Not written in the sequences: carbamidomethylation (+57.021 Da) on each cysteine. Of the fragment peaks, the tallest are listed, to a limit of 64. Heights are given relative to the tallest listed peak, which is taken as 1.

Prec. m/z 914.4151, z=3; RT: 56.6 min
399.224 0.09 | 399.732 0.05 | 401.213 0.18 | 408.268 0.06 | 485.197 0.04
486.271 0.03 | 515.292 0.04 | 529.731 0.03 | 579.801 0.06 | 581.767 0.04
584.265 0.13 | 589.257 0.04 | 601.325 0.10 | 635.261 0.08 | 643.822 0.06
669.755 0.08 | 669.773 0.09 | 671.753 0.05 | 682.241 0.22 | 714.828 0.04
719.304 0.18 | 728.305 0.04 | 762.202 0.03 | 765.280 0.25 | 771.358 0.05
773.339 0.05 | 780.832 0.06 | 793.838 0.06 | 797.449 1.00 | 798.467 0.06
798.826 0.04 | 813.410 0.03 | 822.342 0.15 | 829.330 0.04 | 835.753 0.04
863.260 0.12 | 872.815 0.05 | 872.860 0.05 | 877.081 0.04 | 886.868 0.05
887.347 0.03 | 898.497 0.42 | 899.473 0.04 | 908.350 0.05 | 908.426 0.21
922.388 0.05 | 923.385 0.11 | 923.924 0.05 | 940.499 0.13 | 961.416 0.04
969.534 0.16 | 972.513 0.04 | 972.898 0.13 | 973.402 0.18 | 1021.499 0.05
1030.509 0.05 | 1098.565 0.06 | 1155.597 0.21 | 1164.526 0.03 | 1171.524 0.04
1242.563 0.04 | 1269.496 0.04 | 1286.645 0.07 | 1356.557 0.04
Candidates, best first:
1. T[+79.9663]NSAEVT[+79.9663]PPVLSVMGEATPVSIEPR, probability 55%
2. TNS[+79.9663]AEVT[+79.9663]PPVLSVMGEATPVSIEPR, probability 40%
The peaks do not settle the modification site.
Protein: Mitotic deacetylase-associated SANT domain protein (MIDEAS, Q6PJG2)
Position in protein: 698-722
Annotation (top candidate): y(3) 401.213; y(5) 601.325; y(7) 797.449; y(7)^2 399.224; y(8) 898.497; y(9) 969.534; y(10) 1098.565; y(11) 1155.597; y(12) 1286.645; y(12)^2 643.822; y(19)^2 1030.509; b(6) 682.241; b(7) 863.260; b(11) 1269.496; b(12) 1356.557; y(19)-H2O^2 1021.499; b(5)-H3PO4 485.197; b(6)-H3PO4 584.265; b(7)-H3PO4 765.280; b(11)-H3PO4 1171.524; p-H2O^3 908.426

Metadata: The sample under study is from Homo sapiens. Protease: trypsin. The data come from autoflex.